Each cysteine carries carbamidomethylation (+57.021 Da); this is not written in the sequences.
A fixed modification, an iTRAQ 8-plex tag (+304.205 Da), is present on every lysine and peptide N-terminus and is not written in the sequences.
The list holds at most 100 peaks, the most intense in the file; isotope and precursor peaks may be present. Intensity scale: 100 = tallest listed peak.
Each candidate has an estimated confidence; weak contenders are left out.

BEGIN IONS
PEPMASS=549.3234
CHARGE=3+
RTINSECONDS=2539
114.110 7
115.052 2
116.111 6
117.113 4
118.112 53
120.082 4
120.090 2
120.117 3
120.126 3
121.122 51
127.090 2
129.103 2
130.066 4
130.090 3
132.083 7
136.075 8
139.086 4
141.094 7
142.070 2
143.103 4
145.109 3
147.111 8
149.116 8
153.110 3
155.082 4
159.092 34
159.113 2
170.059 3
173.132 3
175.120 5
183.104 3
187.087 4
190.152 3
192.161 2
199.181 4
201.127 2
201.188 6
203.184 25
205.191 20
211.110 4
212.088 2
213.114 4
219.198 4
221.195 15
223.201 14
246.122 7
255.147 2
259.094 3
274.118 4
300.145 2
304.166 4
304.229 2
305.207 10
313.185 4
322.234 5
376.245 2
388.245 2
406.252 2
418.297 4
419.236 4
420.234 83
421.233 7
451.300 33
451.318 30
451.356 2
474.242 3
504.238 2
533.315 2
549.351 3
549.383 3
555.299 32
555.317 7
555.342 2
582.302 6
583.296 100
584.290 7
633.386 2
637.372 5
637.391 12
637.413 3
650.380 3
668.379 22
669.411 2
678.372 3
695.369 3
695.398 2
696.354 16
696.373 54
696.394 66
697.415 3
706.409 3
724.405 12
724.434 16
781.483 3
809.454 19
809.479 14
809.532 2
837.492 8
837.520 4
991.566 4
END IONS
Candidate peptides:
1. DYIIISWK | near certain, 99%
Modifications: only the fixed ones
Explained intensity: 54%
Backbone bonds with an ion: 7 of 7
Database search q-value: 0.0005
Protein's organism: Felis catus
Peak identities: 114.110 is reporter ion, 116.111 is reporter ion, 117.113 is reporter ion, 118.112 is reporter ion, 120.117 is reporter ion, 121.122 is reporter ion, 136.075 is immonium Y, 159.092 is immonium W, 246.122 is internal SW-CO, 274.118 is internal SW, 420.234 is b1, 421.233 is b1 iso1, 451.318 is y1, 555.317 is a2, 583.296 is b2, 637.391 is y2, 668.379 is a3, 678.372 is b3-H2O, 696.394 is b3, 706.409 is y3-H2O, 724.434 is y3, 781.483 is a4, 809.479 is b4, 837.520 is y4, 991.566 is b6-H2O

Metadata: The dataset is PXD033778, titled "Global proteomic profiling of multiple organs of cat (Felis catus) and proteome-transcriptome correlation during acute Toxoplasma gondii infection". The analysed material came from Felis catus. Sample details: time: 7 days post-infection. The proteins were cleaved with trypsin. The mass spectrometer was TripleTOF 5600.